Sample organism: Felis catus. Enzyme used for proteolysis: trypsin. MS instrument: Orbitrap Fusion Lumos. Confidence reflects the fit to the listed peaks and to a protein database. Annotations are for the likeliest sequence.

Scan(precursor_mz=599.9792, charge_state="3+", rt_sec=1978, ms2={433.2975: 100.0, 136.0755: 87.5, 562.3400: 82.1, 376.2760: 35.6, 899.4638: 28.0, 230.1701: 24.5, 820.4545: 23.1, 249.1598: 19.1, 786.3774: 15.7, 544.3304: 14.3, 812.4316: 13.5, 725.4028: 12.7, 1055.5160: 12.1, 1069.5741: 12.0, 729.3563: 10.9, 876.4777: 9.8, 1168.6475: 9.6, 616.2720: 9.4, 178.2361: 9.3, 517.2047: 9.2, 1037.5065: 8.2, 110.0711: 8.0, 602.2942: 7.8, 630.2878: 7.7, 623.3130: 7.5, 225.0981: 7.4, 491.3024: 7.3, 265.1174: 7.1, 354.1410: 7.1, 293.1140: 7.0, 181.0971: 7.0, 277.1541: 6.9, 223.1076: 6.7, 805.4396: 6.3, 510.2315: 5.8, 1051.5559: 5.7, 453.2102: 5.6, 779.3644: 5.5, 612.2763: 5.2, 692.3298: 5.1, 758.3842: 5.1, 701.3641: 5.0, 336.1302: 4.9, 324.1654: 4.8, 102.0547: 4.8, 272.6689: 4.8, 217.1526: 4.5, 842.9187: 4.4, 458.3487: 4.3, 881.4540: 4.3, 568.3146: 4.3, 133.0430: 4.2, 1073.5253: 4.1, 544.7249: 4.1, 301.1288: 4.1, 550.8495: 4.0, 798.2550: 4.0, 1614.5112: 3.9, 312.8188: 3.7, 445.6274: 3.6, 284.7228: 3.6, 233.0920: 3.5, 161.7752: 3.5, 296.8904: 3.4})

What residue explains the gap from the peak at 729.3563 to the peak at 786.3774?
It works out to 57.0211, which fits glycine (G) (residue mass 57.0215).

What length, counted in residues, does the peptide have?
14 residues long.

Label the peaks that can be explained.
376.28,y1+
433.30,y2+
217.15,y2++
562.34,y3+
725.40,y4+
812.43,y5+
1069.57,y8+
1168.65,y9+
842.92,y13++
277.15,b2+
630.29,b5+
729.36,b6+
786.38,b7+
899.46,b8+
1073.53,b10+
544.33,y3-H2O+
272.67,y3-H2O++
1051.56,y8-H2O+
612.28,b5-H2O+
881.45,b8-H2O+
1055.52,b10-H2O+
249.16,a2+
602.29,a5+
701.36,a6+
758.38,a7+
225.10,internal SH
265.12,internal YE-CO
293.11,internal YE
324.17,internal SHV
336.13,internal ESH-H2O
354.14,internal ESH
453.21,internal ESHV
517.20,internal YESH
102.05,immonium E
110.07,immonium H
136.08,immonium Y
230.17,tag ion

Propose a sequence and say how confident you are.
IYESHVGISSYEGK(tmt) 99%

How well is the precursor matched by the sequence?
The m/z should be 599.9789 in theory, so the error is +0.6 ppm.

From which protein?
1,4-alpha-glucan-branching enzyme (GBE1, Q6T308), residues 196 to 209.